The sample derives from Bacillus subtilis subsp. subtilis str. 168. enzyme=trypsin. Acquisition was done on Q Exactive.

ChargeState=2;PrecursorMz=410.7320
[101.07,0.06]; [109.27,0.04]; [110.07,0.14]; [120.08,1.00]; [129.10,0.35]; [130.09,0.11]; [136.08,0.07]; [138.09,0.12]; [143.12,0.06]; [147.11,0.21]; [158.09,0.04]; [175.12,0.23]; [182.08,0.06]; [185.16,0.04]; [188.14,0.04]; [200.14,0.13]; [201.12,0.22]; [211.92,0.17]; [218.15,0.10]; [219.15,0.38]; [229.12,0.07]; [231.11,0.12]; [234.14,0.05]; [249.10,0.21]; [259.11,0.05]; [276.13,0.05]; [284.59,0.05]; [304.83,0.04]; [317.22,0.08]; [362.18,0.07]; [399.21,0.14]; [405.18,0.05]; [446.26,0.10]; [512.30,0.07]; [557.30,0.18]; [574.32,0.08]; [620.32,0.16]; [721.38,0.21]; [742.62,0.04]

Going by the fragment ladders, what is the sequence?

In neutral form, the 2+ precursor at m/z 410.7320 has a mass of 819.449 Da.

y-ion ladder, read starting at the C-terminus, from H2O plus a proton (19.018):
y1 147.11: +128.09 = K
y2 218.15: +71.04 = A
y3 317.22: +99.07 = V
y4 446.26: +129.04 = E
y5 574.32: +128.06 = Q
y6 721.38: +147.06 = F
Beyond the last y ion, up to the whole peptide (MH+): 99.08 = V

The match is the peptide VFQEVAK. Its calculated mass is 819.449 Da.

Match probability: 99%
Matched peaks: imm(F) at 120.08, a2 at 219.15, y1-H2O at 129.10, y2-NH3 at 201.12, y1 at 147.11, y6 at 721.38, y5-NH3 at 557.30, y2-H2O at 200.14, y1-NH3 at 130.09, y4 at 446.26, y2 at 218.15, y3 at 317.22, y5 at 574.32, int EV at 229.12, imm(Q) at 101.07, int FQ at 276.13